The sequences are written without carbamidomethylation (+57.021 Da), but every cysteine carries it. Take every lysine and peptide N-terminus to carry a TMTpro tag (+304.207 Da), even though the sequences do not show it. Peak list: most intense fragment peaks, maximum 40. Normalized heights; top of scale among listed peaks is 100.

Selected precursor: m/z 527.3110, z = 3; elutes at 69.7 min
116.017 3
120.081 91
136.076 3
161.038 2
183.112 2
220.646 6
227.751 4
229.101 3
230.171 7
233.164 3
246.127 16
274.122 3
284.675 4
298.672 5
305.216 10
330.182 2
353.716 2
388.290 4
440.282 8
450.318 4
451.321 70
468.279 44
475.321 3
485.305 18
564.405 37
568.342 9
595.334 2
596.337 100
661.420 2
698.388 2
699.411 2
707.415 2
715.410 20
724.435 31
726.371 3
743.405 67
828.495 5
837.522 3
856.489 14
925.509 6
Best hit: YQFLCLK, confident, 99%
Modifications: only the fixed ones | Theoretical neutral mass: 1578.9089 Da | Precursor error: +1.4 ppm | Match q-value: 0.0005 | Taxon: Homo sapiens | Precursor neutral mass: 1578.911 Da
Peak identities: 120.081 is imm F | 136.076 is imm Y | 246.127 is internal LC-28 | 274.122 is internal LC | 305.216 is whole tag | 440.282 is a_1 | 451.321 is y_1 | 468.279 is b_1 | 564.405 is y_2 | 568.342 is a_2 | 596.337 is b_2 | 707.415 is y_3-17 | 715.410 is a_3 | 724.435 is y_3 | 743.405 is b_3 | 828.495 is a_4 | 837.522 is y_4 | 856.489 is b_4

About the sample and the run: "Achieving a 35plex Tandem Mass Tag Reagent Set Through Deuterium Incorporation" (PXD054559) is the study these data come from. Sampled organism(s): Homo sapiens. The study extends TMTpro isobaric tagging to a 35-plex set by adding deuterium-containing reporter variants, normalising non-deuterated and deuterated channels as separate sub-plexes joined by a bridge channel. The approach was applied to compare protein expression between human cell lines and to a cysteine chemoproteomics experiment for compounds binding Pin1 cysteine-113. The protein sample was treated with trypsin for digestion. Tandem mass spectra were obtained by HCD.